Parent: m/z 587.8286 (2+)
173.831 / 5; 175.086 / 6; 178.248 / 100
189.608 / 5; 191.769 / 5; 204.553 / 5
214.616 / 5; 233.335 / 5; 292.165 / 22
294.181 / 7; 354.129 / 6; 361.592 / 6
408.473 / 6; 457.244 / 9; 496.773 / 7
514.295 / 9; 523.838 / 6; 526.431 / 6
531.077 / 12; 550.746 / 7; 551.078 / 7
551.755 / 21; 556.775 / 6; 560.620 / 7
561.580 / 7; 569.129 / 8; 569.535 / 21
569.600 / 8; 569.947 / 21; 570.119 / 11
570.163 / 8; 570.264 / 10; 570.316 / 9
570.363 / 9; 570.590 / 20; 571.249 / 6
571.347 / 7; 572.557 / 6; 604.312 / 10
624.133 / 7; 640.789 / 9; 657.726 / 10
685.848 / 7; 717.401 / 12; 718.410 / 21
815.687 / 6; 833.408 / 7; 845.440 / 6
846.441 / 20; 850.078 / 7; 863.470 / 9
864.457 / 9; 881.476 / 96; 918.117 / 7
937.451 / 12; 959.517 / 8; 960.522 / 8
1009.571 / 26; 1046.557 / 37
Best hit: KSIELFYKF, 99%
Formula: C59H87N11O14
Precursor mass error: -0.6 ppm
Backbone bonds with an ion: 8 of 8
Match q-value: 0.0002
Measured neutral mass: 1173.643 Da
Order taken from the database: none
Fragment assignments: 294.181 y(2) | 457.244 y(3) | 604.312 y(4) | 717.401 y(5) | 846.441 y(6) | 959.517 y(7) | 1046.557 y(8) | 571.347 b(5) | 718.410 b(6) | 881.476 b(7) | 1009.571 b(8) | 863.470 b(7)-H2O | 864.457 b(7)-NH3 | 496.773 b(8)-NH3^2+ | 960.522 y(7) isotope

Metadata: Sample from Homo sapiens. Sample conditions: material: CD34-enriched hematopoietic progenitor cells from mobilized blood; clinical group: benign (no hematological malignancy); extract: HLA class I peptides (W6/32 immunoaffinity); method: nano-LC-MS/MS, Orbitrap Fusion Lumos, CID, positive. Proteolytic digestion was not part of the sample preparation. Fragmentation = CID.